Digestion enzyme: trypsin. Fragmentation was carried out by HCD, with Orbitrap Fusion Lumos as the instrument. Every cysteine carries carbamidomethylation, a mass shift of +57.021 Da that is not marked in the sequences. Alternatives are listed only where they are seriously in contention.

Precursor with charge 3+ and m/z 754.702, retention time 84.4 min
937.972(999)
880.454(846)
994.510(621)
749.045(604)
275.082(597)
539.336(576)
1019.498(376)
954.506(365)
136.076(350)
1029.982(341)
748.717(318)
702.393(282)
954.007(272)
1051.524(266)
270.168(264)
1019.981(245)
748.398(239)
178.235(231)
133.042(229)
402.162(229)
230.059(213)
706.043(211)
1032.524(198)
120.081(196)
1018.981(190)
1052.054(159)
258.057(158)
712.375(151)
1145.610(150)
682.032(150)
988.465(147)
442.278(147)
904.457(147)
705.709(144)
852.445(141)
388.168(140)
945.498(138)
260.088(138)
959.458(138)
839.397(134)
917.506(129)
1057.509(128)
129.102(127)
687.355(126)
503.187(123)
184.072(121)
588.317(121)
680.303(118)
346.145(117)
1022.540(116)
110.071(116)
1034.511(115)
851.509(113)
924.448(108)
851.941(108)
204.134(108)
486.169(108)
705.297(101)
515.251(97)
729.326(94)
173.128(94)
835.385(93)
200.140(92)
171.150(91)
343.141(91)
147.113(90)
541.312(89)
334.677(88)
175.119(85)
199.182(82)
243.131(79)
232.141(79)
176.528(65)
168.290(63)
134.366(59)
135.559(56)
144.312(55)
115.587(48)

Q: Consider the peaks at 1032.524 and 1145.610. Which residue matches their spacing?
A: The peaks are 113.086 apart, matching leucine or isoleucine (L/I) with residue mass 113.084.

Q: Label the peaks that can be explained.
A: y1 = 147.11; y2 = 204.13; y8 = 917.51; y9 = 1032.52; y10 = 1145.61; y12^2+ = 687.36; y15^2+ = 851.94; y16^2+ = 880.45; y17^2+ = 937.97; y18^2+ = 994.51; y19^2+ = 1051.52; b2 = 275.08; b3 = 388.17; b4 = 503.19; b18^2+ = 1029.98; y1-18 = 129.10; b2-17 = 258.06; b4-17 = 486.17; a1 = 133.04; DGS internal = 260.09; y15^2+ iso1 = 852.45

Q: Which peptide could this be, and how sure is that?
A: CNLDGSELEVIDAMRNQLGK
Reliability: 99%
Alternatives: none in contention

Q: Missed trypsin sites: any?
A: Yes: after R15 (1 in all).

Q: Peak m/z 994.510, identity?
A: The identity of the m/z 994.510 peak is y18^2+: the last 18 residues (LDGSELEVIDAMRNQLGK), charge 2+.

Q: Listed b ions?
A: b2, b3, b4 and b18.